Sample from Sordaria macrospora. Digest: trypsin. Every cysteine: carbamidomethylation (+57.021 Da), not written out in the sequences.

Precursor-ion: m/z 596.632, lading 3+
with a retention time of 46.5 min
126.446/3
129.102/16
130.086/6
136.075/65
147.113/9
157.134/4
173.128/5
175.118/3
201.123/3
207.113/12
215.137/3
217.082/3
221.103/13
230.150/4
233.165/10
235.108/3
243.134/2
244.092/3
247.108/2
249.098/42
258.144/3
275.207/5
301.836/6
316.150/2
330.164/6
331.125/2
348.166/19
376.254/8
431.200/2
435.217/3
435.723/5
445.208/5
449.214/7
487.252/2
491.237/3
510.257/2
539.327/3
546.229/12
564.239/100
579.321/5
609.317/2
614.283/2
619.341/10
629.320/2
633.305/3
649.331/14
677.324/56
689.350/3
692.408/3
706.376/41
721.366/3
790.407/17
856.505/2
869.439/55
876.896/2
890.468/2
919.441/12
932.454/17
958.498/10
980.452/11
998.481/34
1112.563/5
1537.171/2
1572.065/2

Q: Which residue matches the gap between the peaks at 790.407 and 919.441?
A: A residue mass of 129.043, that of glutamate (E), matches the observed gap of 129.034.

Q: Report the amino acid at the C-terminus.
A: Lysine, written K.

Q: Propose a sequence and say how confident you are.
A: (pyro)-QHVTDLLEYSNETKK
Est. probability: 0.99

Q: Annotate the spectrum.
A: 129.102 [y_1-H2O] | 130.086 [y_1-NH3] | 136.075 [imm(Y)] | 147.113 [y_1] | 173.128 [int(VT-CO)] | 201.123 [int(VT)] | 215.137 [int(LE-CO)] | 217.082 [int(TD)] | 221.103 [a_2] | 230.150 [int(TK)] | 243.134 [int(LE)] | 244.092 [int(NE)] | 249.098 [b_2] | 275.207 [y_2] | 316.150 [int(VTD)] | 330.164 [b_6-H2O^2+] | 331.125 [int(SNE)] | 348.166 [b_3] | 376.254 [y_3] | 431.200 [b_4-H2O] | 435.217 [y_7^2+] | 449.214 [b_4] | 546.229 [b_5-H2O] | 564.239 [b_5] | 619.341 [y_5] | 649.331 [a_6] | 677.324 [b_6] | 689.350 [y_6-NH3] | 706.376 [y_6] | 790.407 [b_7] | 869.439 [y_7] | 919.441 [b_8] | 998.481 [y_8]

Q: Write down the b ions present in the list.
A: b2, b3, b4, b5, b6, b7 and b8.

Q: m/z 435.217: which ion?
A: It is y_7^2+ at m/z 435.217: the last 7 residues (YSNETKK), charge 2+.

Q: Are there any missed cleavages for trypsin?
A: 1, on the C-terminal side of K14.

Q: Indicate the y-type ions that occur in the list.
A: y1, y2, y3, y5, y6, y7 and y8.